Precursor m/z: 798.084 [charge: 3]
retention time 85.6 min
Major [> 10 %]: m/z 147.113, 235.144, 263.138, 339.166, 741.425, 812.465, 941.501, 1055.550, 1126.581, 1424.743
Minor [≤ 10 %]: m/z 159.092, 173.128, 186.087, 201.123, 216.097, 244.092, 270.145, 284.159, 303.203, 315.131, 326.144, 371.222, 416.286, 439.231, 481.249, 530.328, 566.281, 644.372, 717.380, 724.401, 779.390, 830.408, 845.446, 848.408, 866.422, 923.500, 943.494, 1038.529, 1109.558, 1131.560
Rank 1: VYSQSTLSLSTVANEAPNNLGVK, very strong
Share of listed intensity explained: 81%
Bonds covered: 13 of 22
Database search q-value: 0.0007
Protein's organism: Rattus norvegicus
Neutral mass: 2391.230 Da
Peak identities:
m/z 147.113: y1+
m/z 303.203: y3+
m/z 416.286: y4+
m/z 530.328: y5+
m/z 644.372: y6+
m/z 741.425: y7+
m/z 371.222: y7++
m/z 812.465: y8+
m/z 941.501: y9+
m/z 1055.550: y10+
m/z 1126.581: y11+
m/z 263.138: b2+
m/z 779.390: b7+
m/z 866.422: b8+
m/z 724.401: y7-NH3+
m/z 923.500: y9-H2O+
m/z 1038.529: y10-NH3+
m/z 1109.558: y11-NH3+
m/z 848.408: b8-H2O+
m/z 235.144: a2+
m/z 173.128: int LS-CO
m/z 186.087: int AN
m/z 201.123: int LS
m/z 216.097: int SQ
m/z 244.092: int NE
m/z 315.131: int ANE
m/z 326.144: int PNN
m/z 439.231: int PNNL

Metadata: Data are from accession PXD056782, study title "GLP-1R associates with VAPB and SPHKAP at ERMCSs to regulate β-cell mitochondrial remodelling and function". Sample origin: Rattus norvegicus. Recorded for this sample: material: beta cell line (insulinoma cells); extract: anti-FLAG co-immunoprecipitate, on-bead tryptic digest. The digestion used trypsin. Measured on Q Exactive (HCD).